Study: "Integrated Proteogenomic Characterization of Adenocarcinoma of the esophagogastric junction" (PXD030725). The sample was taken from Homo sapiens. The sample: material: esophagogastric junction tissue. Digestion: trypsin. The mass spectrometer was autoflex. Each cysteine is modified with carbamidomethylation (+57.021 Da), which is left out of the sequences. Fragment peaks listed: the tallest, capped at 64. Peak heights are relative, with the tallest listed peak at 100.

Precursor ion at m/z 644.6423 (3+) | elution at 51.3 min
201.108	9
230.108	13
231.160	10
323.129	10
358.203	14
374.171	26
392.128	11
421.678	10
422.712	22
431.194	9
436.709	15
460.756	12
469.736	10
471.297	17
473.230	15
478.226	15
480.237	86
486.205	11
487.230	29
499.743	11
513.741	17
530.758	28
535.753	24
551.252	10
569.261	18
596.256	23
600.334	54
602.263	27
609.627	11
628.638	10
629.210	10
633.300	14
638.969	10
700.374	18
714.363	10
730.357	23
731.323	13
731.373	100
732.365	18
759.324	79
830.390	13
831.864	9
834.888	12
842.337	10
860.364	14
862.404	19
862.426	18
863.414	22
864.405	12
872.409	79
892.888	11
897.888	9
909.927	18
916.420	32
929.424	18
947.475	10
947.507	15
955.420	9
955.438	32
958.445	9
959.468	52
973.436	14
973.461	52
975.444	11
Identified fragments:
- 358.203: y3
- 471.297: y4
- 600.334: y5
- 731.373: y6
- 862.426: y7
- 959.468: y8
- 480.237: y8 2+
- 530.758: y9 2+
- 909.927: y15 2+
- 596.256: b5
- 759.324: b6
- 872.409: b7
- 436.709: b7 2+
- 973.461: b8
- 487.230: b8 2+
- 535.753: b9 2+
- 731.323: b12 2+
- 714.363: y6-NH3
- 422.712: y7-H2O 2+
- 955.438: b8-H2O
- 478.226: b8-H2O 2+
- 638.969: prec-NH3 3+
- 392.128: int. MME
- 602.263: int. PMMEL
- 730.357: int. PMMELK
Interpretation: ICANHYITPMMELKPN, 0.99
Mods: only the fixed ones | Elemental formula: C84H134N22O24S3 | Backbone bonds with an ion: 10 of 15 | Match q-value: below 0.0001 | Protein match: Ran-specific GTPase-activating protein (RANBP1, P43487) | Position in protein: 98-113 | Protein's organism: Homo sapiens | Observed mass: 1930.905 Da | Termini: one end was not made by the enzyme